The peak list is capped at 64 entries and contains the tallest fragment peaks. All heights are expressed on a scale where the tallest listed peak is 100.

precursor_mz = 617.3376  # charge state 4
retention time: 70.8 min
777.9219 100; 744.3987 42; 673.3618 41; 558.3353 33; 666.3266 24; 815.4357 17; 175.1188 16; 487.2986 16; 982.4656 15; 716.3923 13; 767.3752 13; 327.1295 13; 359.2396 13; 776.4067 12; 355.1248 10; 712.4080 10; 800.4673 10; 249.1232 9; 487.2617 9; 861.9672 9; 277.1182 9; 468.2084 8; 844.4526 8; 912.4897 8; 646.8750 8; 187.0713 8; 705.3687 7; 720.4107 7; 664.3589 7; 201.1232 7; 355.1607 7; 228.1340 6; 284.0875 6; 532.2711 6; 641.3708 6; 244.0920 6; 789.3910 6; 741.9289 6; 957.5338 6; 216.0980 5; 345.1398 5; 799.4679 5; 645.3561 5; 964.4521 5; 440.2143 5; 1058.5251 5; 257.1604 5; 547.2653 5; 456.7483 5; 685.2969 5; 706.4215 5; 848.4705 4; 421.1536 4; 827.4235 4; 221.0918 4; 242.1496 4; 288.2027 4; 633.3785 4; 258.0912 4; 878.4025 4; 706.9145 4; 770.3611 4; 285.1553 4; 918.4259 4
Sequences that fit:
#1 VQLRPTVRPASSFDPAADAQALR (confidence 0.99)
PTMs: none
Monoisotopic mass: 2465.3139 Da
Precursor error: +3.0 ppm
Explained intensity: 52%
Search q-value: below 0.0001
Protein match: Annexin (anxa6, A0A8C4HR28)
Order not shown by the fragments: V1-Q2, L3-S12
Peak assignments: b14^2 (777.9219), y7 (744.3987), y6 (673.3618), y5 (558.3353), y8 (815.4357), y1 (175.1188), y4 (487.2986), y3 (359.2396), b16^2 (861.9672), y9 (912.4897), b12^2 (646.8750), internal AD (187.0713), b13^2 (720.4107), internal TV (201.1232), internal DPAA (355.1607), b2 (228.1340), y9^2 (456.7483), internal QL (242.1496), y2 (288.2027)
Probably mixed in: EFIQALAQGEK/2 at m/z 617.33, with b2 (277.1182), y5 (532.2711), y6 (645.3561), y7 (716.3923), y8 (844.4526), y9 (957.5338)

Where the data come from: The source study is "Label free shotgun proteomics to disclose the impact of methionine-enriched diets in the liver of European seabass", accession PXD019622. Organism: Dicentrarchus labrax. The sample: material: liver; time: 85 days of feeding. The proteins underwent trypsin digestion. Instrument | Q Exactive.